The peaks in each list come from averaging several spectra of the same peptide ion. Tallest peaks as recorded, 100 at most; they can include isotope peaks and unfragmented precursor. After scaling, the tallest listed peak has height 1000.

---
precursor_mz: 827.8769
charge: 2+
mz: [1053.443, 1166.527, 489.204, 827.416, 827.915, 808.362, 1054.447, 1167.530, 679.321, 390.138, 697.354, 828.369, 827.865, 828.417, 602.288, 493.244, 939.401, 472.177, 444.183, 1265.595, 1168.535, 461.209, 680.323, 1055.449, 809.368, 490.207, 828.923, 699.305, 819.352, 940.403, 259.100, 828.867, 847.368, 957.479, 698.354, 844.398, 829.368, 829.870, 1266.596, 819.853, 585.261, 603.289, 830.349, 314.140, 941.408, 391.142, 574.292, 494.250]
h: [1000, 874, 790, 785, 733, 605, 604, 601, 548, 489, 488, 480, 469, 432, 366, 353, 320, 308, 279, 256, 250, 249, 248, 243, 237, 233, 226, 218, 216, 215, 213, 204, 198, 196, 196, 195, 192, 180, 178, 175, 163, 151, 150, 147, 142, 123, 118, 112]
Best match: SGNMVINMEWGNFR (secure, 99%)
Matched intensity: 76% | Residues whose order the peaks leave open: S1-N3, G11-R14
Annotated peaks: 493.244 (y(4)), 679.321 (y(5)), 808.362 (y(6)), 939.401 (y(7)), 1053.443 (y(8)), 1166.527 (y(9)), 1265.595 (y(10)), 259.100 (b(3)), 390.138 (b(4)), 489.204 (b(5)), 602.288 (b(6)), 847.368 (b(8)), 472.177 (b(5)-17), 585.261 (b(6)-17), 699.305 (b(7)-17), 830.349 (b(8)-17), 461.209 (a(5)), 574.292 (a(6)), 819.352 (precursor-17^2+), 827.865 (precursor^2+), 391.142 (b(4) iso1), 490.207 (b(5) iso1), 494.250 (y(4) iso1), 603.289 (b(6) iso1), 680.323 (y(5) iso1), 809.368 (y(6) iso1), 819.853 (precursor-17^2+ iso1), 828.369 (precursor^2+ iso1), 828.867 (precursor^2+ iso2), 829.368 (precursor^2+ iso3), 940.403 (y(7) iso1), 941.408 (y(7) iso2), 1054.447 (y(8) iso1), 1055.449 (y(8) iso2), 1167.530 (y(9) iso1), 1168.535 (y(9) iso2), 1266.596 (y(10) iso1)

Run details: The sample under study is from Zea mays. Precursor fragmentation: CID.